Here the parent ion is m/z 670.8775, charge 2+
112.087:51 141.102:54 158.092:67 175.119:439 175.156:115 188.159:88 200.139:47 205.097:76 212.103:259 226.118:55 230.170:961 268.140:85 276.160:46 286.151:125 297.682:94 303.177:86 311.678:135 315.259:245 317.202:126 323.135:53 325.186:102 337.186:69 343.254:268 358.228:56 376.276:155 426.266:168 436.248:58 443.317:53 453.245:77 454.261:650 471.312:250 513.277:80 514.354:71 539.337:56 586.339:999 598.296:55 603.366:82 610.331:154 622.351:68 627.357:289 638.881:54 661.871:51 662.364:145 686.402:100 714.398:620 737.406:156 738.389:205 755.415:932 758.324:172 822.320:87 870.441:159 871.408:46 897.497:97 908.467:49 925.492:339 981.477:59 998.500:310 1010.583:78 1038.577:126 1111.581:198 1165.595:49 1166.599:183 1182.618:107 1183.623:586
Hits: {"(tmt)-LQDQPNIQR": "99%"}
Mods: a TMT 6/10/11-plex tag on the N-terminus; Precursor mass error: -0.5 ppm; Share of listed intensity explained: 66%; Backbone bonds with an ion: 7 of 8; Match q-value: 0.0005; Protein: Pregnancy zone protein (Pzp, Q61838); Location: 1418-1426
Peaks accounted for: {"112.087": "imm. R-NH3", "158.092": "y1-NH3", "175.119": "y1", "212.103": "internal PN", "226.118": "internal QP", "230.170": "whole tag", "286.151": "y2-NH3", "303.177": "y2", "315.259": "a1", "325.186": "internal PNI", "343.254": "b1", "443.317": "a2", "453.245": "internal QPNI", "471.312": "b2", "513.277": "y4-NH3", "586.339": "b3", "610.331": "y5-NH3", "627.357": "y5", "661.871": "parent-H2O++", "662.364": "parent-NH3++", "686.402": "a4", "714.398": "b4", "738.389": "y6-NH3", "755.415": "y6", "870.441": "y7", "897.497": "a6", "908.467": "b6-NH3", "925.492": "b6", "981.477": "y8-NH3", "998.500": "y8", "1010.583": "a7", "1038.577": "b7"}

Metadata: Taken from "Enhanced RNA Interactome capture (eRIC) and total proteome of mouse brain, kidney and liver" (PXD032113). The sample originates from Mus musculus. Ex vivo enhanced RNA interactome capture (eRIC) was used to define the RNA-bound proteomes of mouse brain, kidney and liver, comparing UV-crosslinked organ cryosections with non-crosslinked controls and with the total proteome input. The protein sample was treated with trypsin for digestion. Mass spectrometer used: Orbitrap Fusion Lumos.